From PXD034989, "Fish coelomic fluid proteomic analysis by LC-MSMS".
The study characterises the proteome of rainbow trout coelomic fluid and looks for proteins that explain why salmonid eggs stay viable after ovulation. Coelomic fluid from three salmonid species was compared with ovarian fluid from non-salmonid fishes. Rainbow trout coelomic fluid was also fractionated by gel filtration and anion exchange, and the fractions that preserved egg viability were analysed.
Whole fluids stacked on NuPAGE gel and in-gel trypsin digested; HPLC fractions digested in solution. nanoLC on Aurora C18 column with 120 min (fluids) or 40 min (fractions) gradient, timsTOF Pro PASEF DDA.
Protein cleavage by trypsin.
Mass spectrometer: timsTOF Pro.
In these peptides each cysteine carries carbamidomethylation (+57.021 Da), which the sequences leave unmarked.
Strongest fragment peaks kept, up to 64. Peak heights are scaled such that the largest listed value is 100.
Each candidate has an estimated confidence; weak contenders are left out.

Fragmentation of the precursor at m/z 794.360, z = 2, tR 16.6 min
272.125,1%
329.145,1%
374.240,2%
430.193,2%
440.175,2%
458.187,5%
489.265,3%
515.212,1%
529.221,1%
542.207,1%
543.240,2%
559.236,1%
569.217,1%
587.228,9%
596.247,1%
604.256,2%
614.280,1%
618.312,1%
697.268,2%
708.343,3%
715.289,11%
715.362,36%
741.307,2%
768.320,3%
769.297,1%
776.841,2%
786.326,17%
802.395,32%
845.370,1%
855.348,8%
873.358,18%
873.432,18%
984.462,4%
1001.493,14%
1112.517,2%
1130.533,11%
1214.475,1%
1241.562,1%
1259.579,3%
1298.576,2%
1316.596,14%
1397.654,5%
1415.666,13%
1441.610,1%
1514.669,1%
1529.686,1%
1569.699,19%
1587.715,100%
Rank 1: GDVGEEQASPEDNIK
Chance of being right: 0.99
PTMs: none
Elemental formula: C64H102N18O29
Bonds covered: 12 of 14
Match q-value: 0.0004
Residues the ladder does not order: G1-D2, N13-I14
Ion assignments: 272.13 b3, 329.15 b4, 374.24 y3, 430.19 a5, 440.18 b5-18, 458.19 b5, 489.27 y4, 559.24 a6, 569.22 b6-18, 587.23 b6, 618.31 y5, 708.34 y13(2+), 715.29 b7, 715.36 y6, 768.32 b8-18, 769.30 b8-17, 786.33 b8, 802.40 y7, 845.37 a9, 855.35 b9-18, 873.36 b9, 873.43 y8, 984.46 y9-17, 1001.49 y9, 1112.52 y10-18, 1130.53 y10, 1214.48 b12, 1241.56 y11-18, 1259.58 y11, 1298.58 y12-18, 1316.60 y12, 1397.65 y13-18, 1415.67 y13, 1441.61 b14, 1587.72 p